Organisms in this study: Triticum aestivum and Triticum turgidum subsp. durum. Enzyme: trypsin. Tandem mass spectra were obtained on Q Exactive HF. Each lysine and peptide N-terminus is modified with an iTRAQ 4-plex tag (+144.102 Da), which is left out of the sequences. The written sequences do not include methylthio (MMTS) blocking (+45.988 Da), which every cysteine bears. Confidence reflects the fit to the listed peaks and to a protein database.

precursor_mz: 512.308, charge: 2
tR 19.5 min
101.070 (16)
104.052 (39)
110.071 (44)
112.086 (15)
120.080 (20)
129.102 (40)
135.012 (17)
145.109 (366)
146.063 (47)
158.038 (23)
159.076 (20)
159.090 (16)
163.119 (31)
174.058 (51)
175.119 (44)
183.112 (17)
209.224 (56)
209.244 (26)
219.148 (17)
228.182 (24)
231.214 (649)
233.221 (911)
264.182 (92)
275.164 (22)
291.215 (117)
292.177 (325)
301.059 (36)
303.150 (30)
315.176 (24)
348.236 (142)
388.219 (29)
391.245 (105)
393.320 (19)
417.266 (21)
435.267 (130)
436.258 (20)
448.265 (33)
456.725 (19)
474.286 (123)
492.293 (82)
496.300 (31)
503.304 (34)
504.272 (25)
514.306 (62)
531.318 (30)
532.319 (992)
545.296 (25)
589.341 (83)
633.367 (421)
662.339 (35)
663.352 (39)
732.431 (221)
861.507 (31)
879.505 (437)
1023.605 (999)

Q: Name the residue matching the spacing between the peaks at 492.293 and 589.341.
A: The gap is 97.048, which matches proline (P), residue mass 97.053.

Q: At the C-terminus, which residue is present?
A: Lysine (K).

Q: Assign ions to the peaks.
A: imm F 120.080 | intact tag 145.109 | a1 264.182 | y1 291.215 | b1 292.177 | y2 348.236 | y3 435.267 | b3-18 474.286 | b3 492.293 | parent-18(2+) 503.304 | y4-18 514.306 | y4 532.319 | b4 589.341 | y6 732.431 | parent 1023.605

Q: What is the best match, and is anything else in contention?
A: FSLPSGK
Match confidence: 98%